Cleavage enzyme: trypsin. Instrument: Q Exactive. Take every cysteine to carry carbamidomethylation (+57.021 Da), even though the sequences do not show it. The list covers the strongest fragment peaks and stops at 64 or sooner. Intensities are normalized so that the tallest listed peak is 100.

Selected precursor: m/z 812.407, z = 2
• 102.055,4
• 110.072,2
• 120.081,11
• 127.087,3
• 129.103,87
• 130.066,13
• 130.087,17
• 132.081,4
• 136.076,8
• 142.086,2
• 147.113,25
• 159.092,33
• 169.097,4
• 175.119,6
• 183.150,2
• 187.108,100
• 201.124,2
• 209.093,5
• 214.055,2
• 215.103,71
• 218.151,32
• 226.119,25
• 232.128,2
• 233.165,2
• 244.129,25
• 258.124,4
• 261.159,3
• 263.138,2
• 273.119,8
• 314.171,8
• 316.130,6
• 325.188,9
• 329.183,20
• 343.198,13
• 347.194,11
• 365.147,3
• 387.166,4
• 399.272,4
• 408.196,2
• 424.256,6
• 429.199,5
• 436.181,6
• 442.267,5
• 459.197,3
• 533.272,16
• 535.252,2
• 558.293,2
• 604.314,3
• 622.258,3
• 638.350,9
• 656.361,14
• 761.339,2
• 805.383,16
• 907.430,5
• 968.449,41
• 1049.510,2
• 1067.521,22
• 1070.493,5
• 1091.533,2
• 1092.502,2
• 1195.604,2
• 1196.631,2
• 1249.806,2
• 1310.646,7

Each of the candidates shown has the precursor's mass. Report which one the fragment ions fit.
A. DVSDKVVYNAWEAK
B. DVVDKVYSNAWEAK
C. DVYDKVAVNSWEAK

It's B: DVVDKVYSNAWEAK.

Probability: 0.99
Matched peaks:
E immonium 102.055
y1-H2O 129.103
y1-NH3 130.087
Y immonium 136.076
y1 147.113
W immonium 159.092
a2 187.108
y2-NH3 201.124
b2 215.103
y2 218.151
internal DK 244.129
internal AW 258.124
internal VY 263.138
internal SNA 273.119
b3 314.171
internal WE 316.130
y3-H2O 329.183
internal VDK 343.198
y3 347.194
internal YSN 365.147
internal AWE 387.166
b4 429.199
internal YSNA 436.181
internal VVDK 442.267
internal SNAW 459.197
y4 533.272
y5 604.314
b6-H2O 638.350
b6 656.361
y7 805.383
y8 968.449
y9-H2O 1049.510
y9 1067.521
b10 1091.533
y10 1195.604
y11 1310.646